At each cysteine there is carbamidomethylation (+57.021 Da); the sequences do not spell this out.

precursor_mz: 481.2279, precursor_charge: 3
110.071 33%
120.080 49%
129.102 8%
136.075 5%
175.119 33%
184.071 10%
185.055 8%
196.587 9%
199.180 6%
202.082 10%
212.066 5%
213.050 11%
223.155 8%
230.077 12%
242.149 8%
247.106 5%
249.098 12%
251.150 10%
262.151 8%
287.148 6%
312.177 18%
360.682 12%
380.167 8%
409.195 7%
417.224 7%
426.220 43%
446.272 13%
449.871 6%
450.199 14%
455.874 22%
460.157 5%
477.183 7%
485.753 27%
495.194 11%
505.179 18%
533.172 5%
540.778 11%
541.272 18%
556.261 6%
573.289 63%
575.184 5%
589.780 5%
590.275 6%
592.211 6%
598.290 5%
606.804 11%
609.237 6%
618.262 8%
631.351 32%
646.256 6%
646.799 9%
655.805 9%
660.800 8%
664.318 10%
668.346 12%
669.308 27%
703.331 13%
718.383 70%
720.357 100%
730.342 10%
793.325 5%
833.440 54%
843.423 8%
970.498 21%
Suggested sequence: NDNQHLFFNHR
Confidence: tentative
Runners-up: NDNQHIFFNHR, tentative
What each peak is for the leading candidate:
- 110.071: H immonium
- 120.080: F immonium
- 175.119: y1
- 202.082: a2
- 212.066: b2-H2O
- 213.050: b2-NH3
- 223.155: int(HL-CO)
- 230.077: b2
- 251.150: int(HL)
- 287.148: y4++
- 312.177: y2
- 360.682: y5++
- 380.167: int(NQH)
- 409.195: y3-NH3
- 417.224: y6++
- 426.220: y3
- 485.753: y7++
- 495.194: int(DNQH)
- 541.272: y8-NH3++
- 556.261: y4-NH3
- 573.289: y4
- 592.211: b5-NH3
- 598.290: y9-NH3++
- 606.804: y9++
- 609.237: b5
- 655.805: y10-NH3++
- 664.318: y10++
- 703.331: y5-NH3
- 720.357: y5
- 833.440: y6
- 970.498: y7
Probably co-isolated: AGLSGQAISR [z=2] - b3 242.149, y2 262.151, y4 446.272, y6 631.351, y7 718.383

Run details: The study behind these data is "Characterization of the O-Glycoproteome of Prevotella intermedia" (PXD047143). Organism of origin: Prevotella intermedia ATCC 25611 = DSM 20706. Sample conditions: strain: ATCC 25611. Digestion was done with trypsin. Run on Orbitrap Fusion Lumos.